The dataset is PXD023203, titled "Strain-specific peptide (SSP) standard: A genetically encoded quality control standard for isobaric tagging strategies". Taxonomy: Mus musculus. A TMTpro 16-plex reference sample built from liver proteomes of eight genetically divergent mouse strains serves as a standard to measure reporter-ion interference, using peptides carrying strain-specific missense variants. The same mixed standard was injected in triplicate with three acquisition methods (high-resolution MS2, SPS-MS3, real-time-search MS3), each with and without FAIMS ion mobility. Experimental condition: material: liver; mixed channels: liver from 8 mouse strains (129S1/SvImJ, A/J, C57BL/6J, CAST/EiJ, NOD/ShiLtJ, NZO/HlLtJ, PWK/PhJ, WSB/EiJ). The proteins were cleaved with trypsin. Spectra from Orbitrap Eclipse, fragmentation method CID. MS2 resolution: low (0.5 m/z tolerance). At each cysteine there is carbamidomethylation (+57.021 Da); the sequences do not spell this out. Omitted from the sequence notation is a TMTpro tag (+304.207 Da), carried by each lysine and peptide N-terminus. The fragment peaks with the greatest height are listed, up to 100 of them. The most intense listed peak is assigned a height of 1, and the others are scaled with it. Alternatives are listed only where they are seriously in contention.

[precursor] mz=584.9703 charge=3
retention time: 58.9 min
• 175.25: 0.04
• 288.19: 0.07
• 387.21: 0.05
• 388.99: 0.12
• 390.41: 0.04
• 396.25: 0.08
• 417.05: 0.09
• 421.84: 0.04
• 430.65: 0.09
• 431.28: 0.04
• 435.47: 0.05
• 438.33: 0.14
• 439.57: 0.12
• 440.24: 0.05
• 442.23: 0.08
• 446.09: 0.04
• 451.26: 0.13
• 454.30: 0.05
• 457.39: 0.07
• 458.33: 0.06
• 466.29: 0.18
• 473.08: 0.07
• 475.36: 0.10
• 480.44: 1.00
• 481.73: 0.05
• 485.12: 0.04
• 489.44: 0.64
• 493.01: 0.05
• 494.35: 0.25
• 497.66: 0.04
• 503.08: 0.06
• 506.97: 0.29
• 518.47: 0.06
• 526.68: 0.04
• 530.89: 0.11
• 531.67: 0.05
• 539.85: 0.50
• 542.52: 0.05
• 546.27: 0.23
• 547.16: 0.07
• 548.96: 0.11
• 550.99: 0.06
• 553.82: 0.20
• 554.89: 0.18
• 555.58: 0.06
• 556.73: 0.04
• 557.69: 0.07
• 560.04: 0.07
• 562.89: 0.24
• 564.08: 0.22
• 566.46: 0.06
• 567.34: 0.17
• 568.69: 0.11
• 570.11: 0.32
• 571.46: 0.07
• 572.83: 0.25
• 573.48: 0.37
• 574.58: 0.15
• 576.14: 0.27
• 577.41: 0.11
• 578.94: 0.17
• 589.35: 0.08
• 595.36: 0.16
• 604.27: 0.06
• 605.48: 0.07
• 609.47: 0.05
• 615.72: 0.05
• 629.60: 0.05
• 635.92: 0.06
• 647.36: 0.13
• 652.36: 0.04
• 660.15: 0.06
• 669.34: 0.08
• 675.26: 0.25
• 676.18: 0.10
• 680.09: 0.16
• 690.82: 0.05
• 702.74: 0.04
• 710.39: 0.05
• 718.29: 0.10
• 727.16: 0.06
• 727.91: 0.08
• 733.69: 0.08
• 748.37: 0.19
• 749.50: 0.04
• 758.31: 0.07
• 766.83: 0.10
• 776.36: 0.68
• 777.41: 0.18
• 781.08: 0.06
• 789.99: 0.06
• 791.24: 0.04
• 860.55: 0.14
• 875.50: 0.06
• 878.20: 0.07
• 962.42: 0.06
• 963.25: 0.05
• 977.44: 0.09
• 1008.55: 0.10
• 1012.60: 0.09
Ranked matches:
1. GLNSDSVTEET(fo)LR (0.80)
2. GLNSDSVT(fo)EETLR (0.10)
3. another sequence or form (0.10)
Localization is not certain.
Species: Mus musculus
Annotated peaks, assuming the first: b7-H2O++ = 480.44 | y6 = 776.36 | b7++ = 489.44 | y5 = 675.26 | y4 = 546.27 | y6 isotope = 777.41 | b9-H2O++ = 595.36 | y7++ = 438.33 | y6++ = 388.99 | y5 isotope = 676.18 | b2 = 475.36 | b7 = 977.44 | y3 = 417.05 | b11++ = 733.69 | b3 = 589.35 | y4 isotope = 547.16 | y2 = 288.19 | y7 = 875.50 | y8 = 962.42 | y8++ = 481.73 | y1 = 175.25